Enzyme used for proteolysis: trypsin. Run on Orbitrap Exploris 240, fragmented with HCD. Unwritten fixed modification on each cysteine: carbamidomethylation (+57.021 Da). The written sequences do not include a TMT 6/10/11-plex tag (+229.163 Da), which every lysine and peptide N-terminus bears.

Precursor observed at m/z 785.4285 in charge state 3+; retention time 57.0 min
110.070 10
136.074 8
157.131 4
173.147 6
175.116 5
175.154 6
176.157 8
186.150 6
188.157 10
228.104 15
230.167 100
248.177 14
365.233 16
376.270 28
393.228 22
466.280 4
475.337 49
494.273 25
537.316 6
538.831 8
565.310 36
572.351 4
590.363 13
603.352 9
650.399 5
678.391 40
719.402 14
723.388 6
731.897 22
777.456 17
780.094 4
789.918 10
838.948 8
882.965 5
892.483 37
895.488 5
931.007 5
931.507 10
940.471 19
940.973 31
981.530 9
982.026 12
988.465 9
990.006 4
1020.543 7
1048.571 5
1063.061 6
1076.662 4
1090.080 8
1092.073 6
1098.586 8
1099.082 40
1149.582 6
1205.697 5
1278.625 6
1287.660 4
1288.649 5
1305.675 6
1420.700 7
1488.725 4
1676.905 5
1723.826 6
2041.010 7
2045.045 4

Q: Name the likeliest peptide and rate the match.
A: YTALVDQEEKEDVK 99%

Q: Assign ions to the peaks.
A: imm. Y at 136.07; tag ion at 230.17; a1 at 365.23; y1 at 376.27; b1 at 393.23; a2 at 466.28; y2 at 475.34; b2 at 494.27; a3 at 537.32; y5^2 at 538.83; b3 at 565.31; y3-H2O at 572.35; y3 at 590.36; y6^2 at 603.35; a4 at 650.40; b4 at 678.39; y4 at 719.40; y8-NH3^2 at 723.39; y8^2 at 731.90; b5 at 777.46; y10^2 at 838.95; b11^2 at 882.97; b6 at 892.48; y11^2 at 895.49; y12^2 at 931.01; y12^2 iso1 at 931.51; b12^2 at 940.47; b12^2 iso1 at 940.97; y13^2 at 981.53; y13^2 iso1 at 982.03; b13^2 at 990.01; b7 at 1020.54; y5 at 1076.66; b8 at 1149.58; y6 at 1205.70; b9 at 1278.63